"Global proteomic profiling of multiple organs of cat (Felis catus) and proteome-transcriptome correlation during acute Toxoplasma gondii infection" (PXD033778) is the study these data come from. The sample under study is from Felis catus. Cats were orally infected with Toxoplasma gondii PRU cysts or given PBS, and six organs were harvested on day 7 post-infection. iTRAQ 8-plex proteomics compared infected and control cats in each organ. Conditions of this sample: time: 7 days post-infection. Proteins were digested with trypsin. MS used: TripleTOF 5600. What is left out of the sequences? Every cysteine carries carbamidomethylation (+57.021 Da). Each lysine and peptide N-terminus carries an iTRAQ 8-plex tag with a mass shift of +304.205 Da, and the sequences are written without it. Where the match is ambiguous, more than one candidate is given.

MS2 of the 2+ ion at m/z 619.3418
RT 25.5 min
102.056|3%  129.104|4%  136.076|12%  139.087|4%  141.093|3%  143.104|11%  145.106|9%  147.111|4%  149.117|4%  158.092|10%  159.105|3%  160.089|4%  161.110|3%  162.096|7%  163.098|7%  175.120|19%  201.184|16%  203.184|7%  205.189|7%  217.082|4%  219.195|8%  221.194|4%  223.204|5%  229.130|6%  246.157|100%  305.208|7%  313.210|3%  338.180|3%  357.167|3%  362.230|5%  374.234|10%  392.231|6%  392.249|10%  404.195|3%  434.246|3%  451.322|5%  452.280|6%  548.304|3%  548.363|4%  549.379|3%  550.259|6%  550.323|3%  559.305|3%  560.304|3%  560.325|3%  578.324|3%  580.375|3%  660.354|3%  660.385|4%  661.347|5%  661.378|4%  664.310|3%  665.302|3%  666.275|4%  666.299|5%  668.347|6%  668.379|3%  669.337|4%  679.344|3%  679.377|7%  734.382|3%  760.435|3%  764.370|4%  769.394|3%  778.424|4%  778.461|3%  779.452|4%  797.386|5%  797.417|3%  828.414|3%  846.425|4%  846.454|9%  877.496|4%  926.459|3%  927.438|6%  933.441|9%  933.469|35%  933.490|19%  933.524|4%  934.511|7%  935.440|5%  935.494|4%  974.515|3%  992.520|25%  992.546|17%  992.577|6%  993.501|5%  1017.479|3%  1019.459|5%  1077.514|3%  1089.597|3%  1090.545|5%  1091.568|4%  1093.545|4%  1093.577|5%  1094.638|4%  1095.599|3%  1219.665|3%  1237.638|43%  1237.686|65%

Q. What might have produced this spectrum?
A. SWTVVDAR, 99%

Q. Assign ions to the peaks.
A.
158.092	y1-NH3
175.120	y1
229.130	y2-NH3
246.157	y2
392.249	b1
550.323	a2
560.325	b2-H2O
578.324	b2
660.385	y6
661.378	b3-H2O
679.377	b3
760.435	b4-H2O
778.461	b4
846.454	y7
974.515	b6-H2O
992.546	b6
1237.686	precursor

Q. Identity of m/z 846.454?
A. m/z 846.454: y7, the last 7 residues (WTVVDAR), charge 1+.

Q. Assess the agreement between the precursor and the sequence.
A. Computed m/z 619.3457, giving -6.4 ppm error.

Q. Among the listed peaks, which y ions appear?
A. y1, y2, y6 and y7.

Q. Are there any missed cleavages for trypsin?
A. No site was missed.